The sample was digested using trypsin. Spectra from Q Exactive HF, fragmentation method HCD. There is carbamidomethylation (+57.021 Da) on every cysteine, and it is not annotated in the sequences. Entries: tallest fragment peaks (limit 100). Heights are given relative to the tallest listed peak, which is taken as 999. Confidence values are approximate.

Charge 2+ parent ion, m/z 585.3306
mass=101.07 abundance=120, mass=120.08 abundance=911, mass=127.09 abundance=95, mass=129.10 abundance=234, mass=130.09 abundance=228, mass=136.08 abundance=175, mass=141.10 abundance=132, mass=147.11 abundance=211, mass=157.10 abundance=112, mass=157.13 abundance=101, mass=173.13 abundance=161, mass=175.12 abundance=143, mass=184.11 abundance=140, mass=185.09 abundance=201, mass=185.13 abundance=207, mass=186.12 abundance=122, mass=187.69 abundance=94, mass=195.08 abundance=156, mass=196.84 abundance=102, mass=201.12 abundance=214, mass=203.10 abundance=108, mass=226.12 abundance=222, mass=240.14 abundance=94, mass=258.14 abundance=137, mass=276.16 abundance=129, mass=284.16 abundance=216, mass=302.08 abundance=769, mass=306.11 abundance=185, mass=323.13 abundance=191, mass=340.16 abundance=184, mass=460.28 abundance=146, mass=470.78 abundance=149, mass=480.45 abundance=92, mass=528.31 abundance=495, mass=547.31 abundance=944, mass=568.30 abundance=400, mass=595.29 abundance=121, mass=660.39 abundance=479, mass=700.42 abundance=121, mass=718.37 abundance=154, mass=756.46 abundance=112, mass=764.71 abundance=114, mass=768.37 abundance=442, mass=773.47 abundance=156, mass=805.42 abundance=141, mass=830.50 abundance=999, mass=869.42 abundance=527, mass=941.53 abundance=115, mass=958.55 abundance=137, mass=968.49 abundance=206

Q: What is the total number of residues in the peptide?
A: 11 residues long.

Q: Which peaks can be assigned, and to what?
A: 147.11 is y1 +K, 276.16 is y2 +E, 460.28 is y4 +AL, 547.31 is y5 +S, 660.39 is y6 +I, 773.47 is y7 +L, 830.50 is y8 +G, 958.55 is y9 +Q, 528.31 is y10^2 +P, 340.16 is b3 +NPQ, 129.10 is y1-H2O, 130.09 is y1-NH3, 258.14 is y2-H2O, 756.46 is y7-NH3, 941.53 is y9-NH3, 470.78 is y9-H2O^2, 195.08 is b2-NH3, 323.13 is b3-NH3, 184.11 is a2, 157.13 is int. AL-CO, 173.13 is int. IS-CO, 185.13 is int. AL, 201.12 is int. IS, 226.12 is int. PQ, 101.07 is immonium Q

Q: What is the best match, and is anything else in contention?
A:
1. NPQGLISALEK (confidence 0.99)

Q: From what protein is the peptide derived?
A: Protease HtpX homolog (htpX, A0A3Q8C8U4, Liquorilactobacillus hordei), residues 236 to 246.

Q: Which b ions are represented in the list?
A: b3.